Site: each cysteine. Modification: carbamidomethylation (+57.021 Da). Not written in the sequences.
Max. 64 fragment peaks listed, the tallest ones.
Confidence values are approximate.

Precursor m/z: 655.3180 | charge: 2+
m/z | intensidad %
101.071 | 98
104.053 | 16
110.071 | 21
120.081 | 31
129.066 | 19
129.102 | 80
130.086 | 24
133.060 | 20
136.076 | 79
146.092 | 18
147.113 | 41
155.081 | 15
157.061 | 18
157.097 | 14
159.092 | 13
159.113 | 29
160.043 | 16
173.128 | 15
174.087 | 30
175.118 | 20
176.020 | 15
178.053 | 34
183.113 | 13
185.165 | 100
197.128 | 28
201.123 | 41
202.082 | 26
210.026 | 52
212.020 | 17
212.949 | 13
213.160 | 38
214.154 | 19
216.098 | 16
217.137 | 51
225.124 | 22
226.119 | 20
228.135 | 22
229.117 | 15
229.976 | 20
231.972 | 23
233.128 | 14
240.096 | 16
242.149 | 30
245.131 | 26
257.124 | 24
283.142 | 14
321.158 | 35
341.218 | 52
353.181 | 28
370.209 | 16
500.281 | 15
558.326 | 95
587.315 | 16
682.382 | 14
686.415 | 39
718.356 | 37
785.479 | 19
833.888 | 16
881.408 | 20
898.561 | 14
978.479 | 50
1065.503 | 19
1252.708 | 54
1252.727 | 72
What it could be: {"MLSPYMSPVER": "99%"}
PTMs: none
Precursor mass error: +0.6 ppm
Explained intensity: 18%
Observed mass: 1308.621 Da
Order taken from the database: M1-L2, P8-E10
Labelled peaks: 175.12 -> y1 | 500.28 -> y4 | 587.32 -> y5 | 718.36 -> y6 | 881.41 -> y7 | 978.48 -> y8 | 1065.50 -> y9 | 245.13 -> b2 | 217.14 -> a2 | 104.05 -> M immonium | 136.08 -> Y immonium

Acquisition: Proteins were proteolysed with trypsin. The data come from Orbitrap Fusion. These are deconvoluted peaks, so an ion of higher charge, the precursor included, can appear at its 1+ m/z.